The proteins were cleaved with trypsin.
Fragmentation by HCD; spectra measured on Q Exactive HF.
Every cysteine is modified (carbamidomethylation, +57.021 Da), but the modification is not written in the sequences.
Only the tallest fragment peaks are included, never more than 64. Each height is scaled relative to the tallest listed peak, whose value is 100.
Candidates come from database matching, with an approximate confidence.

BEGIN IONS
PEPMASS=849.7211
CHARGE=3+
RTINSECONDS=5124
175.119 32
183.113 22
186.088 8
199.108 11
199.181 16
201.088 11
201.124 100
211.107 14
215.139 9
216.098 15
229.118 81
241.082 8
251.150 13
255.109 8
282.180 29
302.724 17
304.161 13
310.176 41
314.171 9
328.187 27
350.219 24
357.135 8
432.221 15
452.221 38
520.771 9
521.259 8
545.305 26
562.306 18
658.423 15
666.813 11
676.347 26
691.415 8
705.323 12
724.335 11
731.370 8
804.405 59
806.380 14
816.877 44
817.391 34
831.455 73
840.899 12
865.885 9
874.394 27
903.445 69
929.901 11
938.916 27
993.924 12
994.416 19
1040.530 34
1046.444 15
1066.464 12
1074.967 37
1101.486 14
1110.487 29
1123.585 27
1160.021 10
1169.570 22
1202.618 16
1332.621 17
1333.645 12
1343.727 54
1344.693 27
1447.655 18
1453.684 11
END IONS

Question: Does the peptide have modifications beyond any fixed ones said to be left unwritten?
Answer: Yes, it bears deamidation on N9.

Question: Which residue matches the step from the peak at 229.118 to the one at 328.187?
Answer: Peak-to-peak difference 99.069; matches valine (V), residue mass 99.068.

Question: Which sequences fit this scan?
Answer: EVVAGSQEN(deam)GQDYEHVQMLQER
Probability correct: 0.99

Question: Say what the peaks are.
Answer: 201.124 -> a(2) | 229.118 -> b(2) | 804.405 -> y(6) | 816.877 -> y(13)(2+) | 310.176 -> b(3)-18 | 1074.967 -> y(18)(2+) | 1040.530 -> y(8) | 175.119 -> y(1) | 1110.487 -> y(19)(2+) | 874.394 -> y(14)(2+) | 938.916 -> y(15)(2+) | 328.187 -> b(3) | 545.305 -> y(4) | 676.347 -> y(5) | 1169.570 -> y(9) | 994.416 -> y(16)-17(2+) | 1447.655 -> y(11) | 1332.621 -> y(10) | 216.098 -> int. SQ | 1046.444 -> y(17)(2+) | 432.221 -> y(3) | 1101.486 -> y(19)-18(2+) | 211.107 -> b(2)-18 | 304.161 -> y(2) | 993.924 -> y(16)-18(2+) | 1066.464 -> y(18)-17(2+) | 929.901 -> y(15)-18(2+) | 724.335 -> y(11)(2+) | 666.813 -> y(10)(2+) | 1160.021 -> y(20)(2+) | 865.885 -> y(14)-17(2+) | 520.771 -> y(8)(2+) | 186.088 -> int. GQ

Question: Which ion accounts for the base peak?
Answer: You are looking at a(2) at m/z 201.124, which corresponds to the first 2 residues (EV), charge 1+, minus CO.

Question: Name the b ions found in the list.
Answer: b2 and b3.

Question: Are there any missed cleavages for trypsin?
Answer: None present.

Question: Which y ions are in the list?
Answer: y1, y2, y3, y4, y5, y6, y8, y9, y10, y11, y13, y14, y15, y17, y18, y19 and y20.